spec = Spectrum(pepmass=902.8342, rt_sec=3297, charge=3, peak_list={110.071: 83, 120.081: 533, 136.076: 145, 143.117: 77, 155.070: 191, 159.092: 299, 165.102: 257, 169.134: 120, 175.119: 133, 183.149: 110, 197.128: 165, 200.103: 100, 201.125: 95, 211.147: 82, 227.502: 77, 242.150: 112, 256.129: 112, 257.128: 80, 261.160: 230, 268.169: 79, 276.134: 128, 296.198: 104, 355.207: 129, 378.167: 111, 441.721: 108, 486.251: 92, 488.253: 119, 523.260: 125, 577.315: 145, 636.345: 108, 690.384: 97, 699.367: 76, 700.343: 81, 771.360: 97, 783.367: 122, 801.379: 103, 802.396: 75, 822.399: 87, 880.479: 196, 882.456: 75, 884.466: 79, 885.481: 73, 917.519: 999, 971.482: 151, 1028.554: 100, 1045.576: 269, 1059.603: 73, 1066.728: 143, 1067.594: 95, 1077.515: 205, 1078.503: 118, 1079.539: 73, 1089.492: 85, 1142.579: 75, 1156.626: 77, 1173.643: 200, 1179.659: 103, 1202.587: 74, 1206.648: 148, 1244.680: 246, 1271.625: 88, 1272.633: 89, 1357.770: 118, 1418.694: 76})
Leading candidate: GIPVVIDADGLWLIAQQPALIQGYR
P(correct): 0.90
Modifications: none
Elemental formula: C126H200N32O34
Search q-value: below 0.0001
Protein: ATP-dependent (S)-NAD(P)H-hydrate dehydratase (NAXD, E1BNQ4)
Residues: 157-181
Observed mass: 2705.481 Da
Order not fixed by the main ion series: G1-P3, V4-D9, G10-L13, P18-L20, Q22-Y24
Annotated peaks:
- 136.076: immonium Y
- 143.117: a2
- 159.092: immonium W
- 175.119: y1
- 268.169: b3
- 296.198: internal PVV
- 523.260: y4
- 636.345: y5
- 880.479: b9
- 917.519: y8
- 1028.554: y9-NH3
- 1045.576: y9
- 1156.626: y10-NH3
- 1173.643: y10
- 1244.680: y11
- 1357.770: y12

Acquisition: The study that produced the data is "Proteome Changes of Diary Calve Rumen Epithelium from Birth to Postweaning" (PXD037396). The sample was sourced from Bos taurus. Sample conditions: strain: Holstein; material: rumen epithelium. The protease used was trypsin. Spectra were acquired by HCD fragmentation; the instrument was Q Exactive HF.